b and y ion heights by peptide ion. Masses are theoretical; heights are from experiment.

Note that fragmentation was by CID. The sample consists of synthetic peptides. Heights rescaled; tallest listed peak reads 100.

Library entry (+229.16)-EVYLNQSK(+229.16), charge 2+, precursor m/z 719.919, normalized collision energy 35
359.21	76	b1+
376.28	26	y1+
458.28	71	b2+
463.31	30	y2+
591.37	26	y3+
621.34	94	b3+
705.41	77	y4+
734.43	39	b4+
818.49	67	y5+
848.47	30	b5+
976.53	23	b6+
981.56	100	y6+
1063.56	19	b7+
1080.63	55	y7+

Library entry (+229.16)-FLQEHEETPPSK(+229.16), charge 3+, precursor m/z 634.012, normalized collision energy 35
280.68	6	y3++
329.21	57	y4++
376.28	4	y1+
377.24	1	b1+
379.73	2	y5++
442.75	13	b5++
444.26	2	y6++
463.31	6	y2+
507.27	30	b6++
508.78	4	y7++
560.36	23	y3+
571.79	53	b7++
577.31	4	y8++
618.38	3	b3+
622.31	100	b8++
657.41	78	y4+
670.84	5	b9++
747.42	4	b4+
758.46	16	y5+
762.88	1	b11++
884.48	4	b5+
887.50	7	y6+
1016.55	3	y7+
1243.62	13	b8+

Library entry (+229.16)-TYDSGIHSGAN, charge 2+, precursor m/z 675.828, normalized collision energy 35
331.22	3	b1+
348.15	4	y4+
485.21	13	y5+
494.28	1	b2+
502.26	37	b7++
545.77	34	b8++
574.28	30	b9++
598.29	2	y6+
609.31	100	b3+
655.32	2	y7+
696.34	2	b4+
742.35	16	y8+
753.36	6	b5+
857.37	1	y9+
866.45	42	b6+
1003.50	18	b7+

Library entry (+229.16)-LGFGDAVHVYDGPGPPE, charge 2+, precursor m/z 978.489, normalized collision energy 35
342.17	38	y3+
343.25	18	b1+
399.19	9	y4+
400.28	9	b2+
496.24	25	y5+
513.78	13	b8++
534.24	2	y10++
547.34	7	b3+
553.26	42	y6+
563.32	21	b9++
583.78	1	y11++
604.37	11	b4+
619.30	9	y12++
644.85	11	b10++
668.29	13	y7+
676.81	13	y13++
702.36	22	b11++
705.32	14	y14++
719.39	73	b5+
730.87	12	b12++
778.85	16	y15++
779.40	32	b13++
790.43	37	b6+
807.91	95	b14++
831.35	75	y8+
856.44	89	b15++
889.50	71	b7+
904.96	100	b16++
930.42	32	y9+
1026.56	41	b8+
1067.48	21	y10+
1125.63	58	b9+
1166.55	8	y11+
1237.58	16	y12+
1288.69	25	b10+
1352.61	3	y13+
1403.72	78	b11+
1409.63	4	y14+
1460.74	29	b12+
1556.70	3	y15+
1557.79	11	b13+
1613.72	11	y16+
1614.81	29	b14+
1711.86	2	b15+

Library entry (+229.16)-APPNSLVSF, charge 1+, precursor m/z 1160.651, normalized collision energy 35
609.36	2	b4+
696.39	4	b5+
763.40	2	y7+
809.47	15	b6+
860.45	100	y8+
908.54	22	b7+
995.57	11	b8+

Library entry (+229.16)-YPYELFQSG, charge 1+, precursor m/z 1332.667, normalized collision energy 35
393.23	10	b1+
490.29	2	b2+
653.35	12	b3+
782.39	69	b4+
895.48	72	b5+
940.44	44	y8+
1042.54	77	b6+
1170.60	100	b7+
1257.64	48	b8+

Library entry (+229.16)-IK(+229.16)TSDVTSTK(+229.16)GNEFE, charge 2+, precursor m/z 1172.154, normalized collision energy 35
343.25	2	b1+
602.37	1	b7++
696.41	1	b9++
700.51	13	b2+
801.56	7	b3+
822.40	1	y13++
875.04	21	b10++
888.59	3	b4+
903.55	13	b11++
952.49	17	y6+
960.57	40	b12++
1001.03	15	y14++
1003.62	87	b5+
1025.09	100	b13++
1053.54	13	y7+
1098.63	41	b14++
1102.69	13	b6+
1140.57	18	y8+
1203.73	9	b7+
1241.62	13	y9+
1290.77	4	b8+
1340.69	51	y10+
1391.81	2	b9+
1455.72	4	y11+
1542.75	6	y12+
1643.80	8	y13+
1749.07	1	b10+

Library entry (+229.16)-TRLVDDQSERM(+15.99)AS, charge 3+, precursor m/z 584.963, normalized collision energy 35
407.75	64	b5++
465.27	100	b6++
637.33	14	b9++
824.36	21	y7+
939.38	7	y8+

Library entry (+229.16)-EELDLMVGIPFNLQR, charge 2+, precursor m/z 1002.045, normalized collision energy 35
303.18	1	y2+
359.21	11	b1+
416.26	3	y3+
444.26	4	y7++
472.77	4	y8++
488.26	21	b2+
530.30	4	y4+
587.82	3	y10++
601.34	13	b3+
644.37	7	y11++
677.37	3	y5+
716.37	100	b4+
758.42	5	y13++
774.43	86	y6+
822.94	3	y14++
829.45	42	b5+
887.51	11	y7+
944.53	59	y8+
960.49	52	b6+
1043.60	32	y9+
1059.56	40	b7+
1116.58	47	b8+
1174.64	28	y10+
1229.66	52	b9+
1287.72	72	y11+
1326.72	2	b10+
1402.75	15	y12+
1473.79	2	b11+
1515.84	14	y13+
1587.83	3	b12+
1644.88	8	y14+
1700.91	1	b13+
1828.97	5	b14+

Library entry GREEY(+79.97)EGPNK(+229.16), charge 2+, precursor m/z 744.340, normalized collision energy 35
214.13	5	b2+
343.17	12	b3+
376.28	23	y1+
472.22	23	b4+
490.32	7	y2+
573.26	1	y7++
587.37	36	y3+
644.39	100	y4+
715.24	19	b5+
773.44	16	y5+
844.29	54	b6+
901.31	24	b7+
998.36	5	b8+
1016.47	30	y6+
1112.40	20	b9+
1145.51	4	y7+
1274.55	2	y8+